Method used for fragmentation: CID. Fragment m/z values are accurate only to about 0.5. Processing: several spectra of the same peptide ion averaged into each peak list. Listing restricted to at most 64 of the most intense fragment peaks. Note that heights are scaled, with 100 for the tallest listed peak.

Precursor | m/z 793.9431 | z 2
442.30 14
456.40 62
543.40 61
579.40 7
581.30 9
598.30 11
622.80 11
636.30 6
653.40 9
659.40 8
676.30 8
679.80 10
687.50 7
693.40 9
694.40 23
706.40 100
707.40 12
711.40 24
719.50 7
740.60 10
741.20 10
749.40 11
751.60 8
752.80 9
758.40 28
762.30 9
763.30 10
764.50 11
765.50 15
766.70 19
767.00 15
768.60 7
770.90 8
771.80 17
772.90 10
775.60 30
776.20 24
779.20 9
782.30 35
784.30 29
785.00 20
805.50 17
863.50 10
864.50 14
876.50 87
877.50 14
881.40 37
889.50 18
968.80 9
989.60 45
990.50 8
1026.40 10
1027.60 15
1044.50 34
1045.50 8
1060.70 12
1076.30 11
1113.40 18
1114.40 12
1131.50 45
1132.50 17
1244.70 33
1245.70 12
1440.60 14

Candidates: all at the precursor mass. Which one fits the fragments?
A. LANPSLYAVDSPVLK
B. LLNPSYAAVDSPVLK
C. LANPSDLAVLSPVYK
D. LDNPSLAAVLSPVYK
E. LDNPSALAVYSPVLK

(E)
Ion types: b and y; matched: 5 for A, 5 for B, 9 for C, 11 for D and 17 for E.

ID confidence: 0.99
Assignments: y4 456.40 | y5 543.40 | y6 706.40 | y7 805.50 | y8 876.50 | y9 989.60 | y10 1060.70 | y12 1244.70 | b6 598.30 | b7 711.40 | b8 782.30 | b9 881.40 | b10 1044.50 | b11 1131.50 | b6-NH3 581.30 | b7-H2O 693.40 | b7-NH3 694.40 | b9-H2O 863.50 | b9-NH3 864.50 | p-H2O++ 785.00 | y6 13C 707.40 | y8 13C 877.50 | y9 13C 990.50 | b10 13C 1045.50 | b11 13C 1132.50 | y12 13C 1245.70